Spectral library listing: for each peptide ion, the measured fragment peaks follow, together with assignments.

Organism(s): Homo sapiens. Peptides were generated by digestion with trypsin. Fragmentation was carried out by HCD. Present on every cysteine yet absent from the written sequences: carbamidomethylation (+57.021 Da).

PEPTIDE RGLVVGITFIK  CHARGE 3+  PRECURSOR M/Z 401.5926
<peaks>
120.081 : 4 = Imm-F
129.103 : 6 = y1-H2O
130.087 : 5 = y1-NH3
143.118 : 12 = internal GL-CO
147.113 : 8 = y1
157.109 : 2
169.109 : 2
171.113 : 3 = internal GL
197.104 : 4 = b2-NH3
214.130 : 3 = b2
221.129 : 10 = internal TF-CO
231.113 : 1 = internal TF-H2O
233.165 : 4
242.187 : 2 = y2-H2O
249.124 : 12 = internal TF
254.150 : 9 = internal GIT-H2O
260.197 : 12 = y2
272.161 : 6 = internal GIT
282.193 : 2
299.219 : 16 = a3
310.188 : 2 = b3-NH3
317.186 : 1
326.230 : 2
327.214 : 32 = b3
344.197 : 3 = internal ITF-H2O
356.198 : 1
362.207 : 3 = internal ITF
373.224 : 4
381.262 : 5
382.260 : 1
391.234 : 2
398.288 : 68 = a4
407.266 : 8 = y3
409.257 : 2 = b4-NH3
419.229 : 5 = internal GITF
426.283 : 100 = b4
486.308 : 1
490.303 : 1 = y4-H2O
497.357 : 12 = a5
504.320 : 2
508.314 : 27 = y4
514.305 : 2
525.352 : 8 = b5
532.312 : 2
554.378 : 5 = a6
582.373 : 22 = b6
621.398 : 5 = y5
660.409 : 2 = y6-H2O
667.461 : 2 = a7
678.420 : 30 = y6
695.458 : 1 = b7
777.492 : 2 = y7
</peaks>
Posterior probability: 99%

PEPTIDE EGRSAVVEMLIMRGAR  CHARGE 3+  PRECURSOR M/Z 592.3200
<peaks>
110.073 : 12
112.089 : 2 = Imm-R-NH3
120.082 : 5
129.104 : 12
130.088 : 3
136.077 : 13
147.114 : 5
157.098 : 2
159.077 : 4 = a2
164.397 : 2
171.275 : 2
173.130 : 6
175.120 : 14 = y1
187.073 : 2 = b2
195.248 : 2
201.125 : 11
202.325 : 3
218.098 : 3
236.331 : 3
239.096 : 15
266.127 : 5
281.047 : 3
285.012 : 17
299.065 : 20
303.180 : 5 = y3
310.179 : 4
343.176 : 4 = b3
355.073 : 100
358.710 : 3
366.508 : 3
414.716 : 5 = b8++
415.041 : 3
418.999 : 4
448.197 : 4
474.272 : 25 = y8++
506.022 : 3
539.301 : 3
549.310 : 18 = y15+++
549.643 : 38
572.312 : 5
573.297 : 17 = y5-NH3
580.982 : 4
586.320 : 16 = p-H2O+++
586.652 : 34 = p-NH3+++
588.826 : 10
600.311 : 12 = b6
637.864 : 12 = y11++
671.373 : 3
673.380 : 6 = y12++
686.381 : 19 = y6-NH3
699.385 : 7 = b7
716.898 : 19 = y13++
766.885 : 4
786.927 : 6
799.461 : 6 = y7-NH3
800.925 : 5 = b15++
809.930 : 5
825.399 : 4
828.431 : 32 = b8
959.466 : 5 = b9
1059.546 : 7 = y9-NH3
1072.547 : 4 = b10
1174.939 : 4
1416.809 : 4
</peaks>
Posterior probability: 90%

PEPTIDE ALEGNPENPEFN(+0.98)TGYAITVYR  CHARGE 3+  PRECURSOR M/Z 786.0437
<peaks>
120.081 : 33 = Imm-F
129.102 : 5
132.830 : 5
133.879 : 4
136.076 : 59 = Imm-Y
157.133 : 38 = a2
159.077 : 5 = internal TG
175.119 : 13 = y1
185.129 : 28 = b2
193.098 : 6
199.108 : 10 = internal PE-CO
227.102 : 39 = internal PE
237.123 : 7
244.093 : 5 = internal EN
283.105 : 8 = internal EGN-H2O
295.011 : 7
301.115 : 8 = internal EGN
319.772 : 6
338.182 : 25 = y2
341.145 : 30 = internal NPE
374.175 : 7
378.167 : 7
395.045 : 12
437.248 : 10 = y3
440.216 : 8
443.864 : 7
485.234 : 14 = b5
489.202 : 10
509.237 : 8
538.300 : 68 = y4
567.241 : 7 = internal PENPE
608.423 : 6
619.839 : 13
651.382 : 66 = y5
722.419 : 100 = y6
766.385 : 11 = y13++
825.374 : 35 = b8
870.450 : 10
885.486 : 27 = y7
942.514 : 73 = y8
943.506 : 15
1043.543 : 27 = y9
1051.461 : 11 = b10
1158.575 : 11 = y10
1159.564 : 9
1531.736 : 10 = y13
1575.318 : 8
1628.036 : 9
2217.527 : 10
2235.472 : 10
</peaks>
Posterior probability: 99%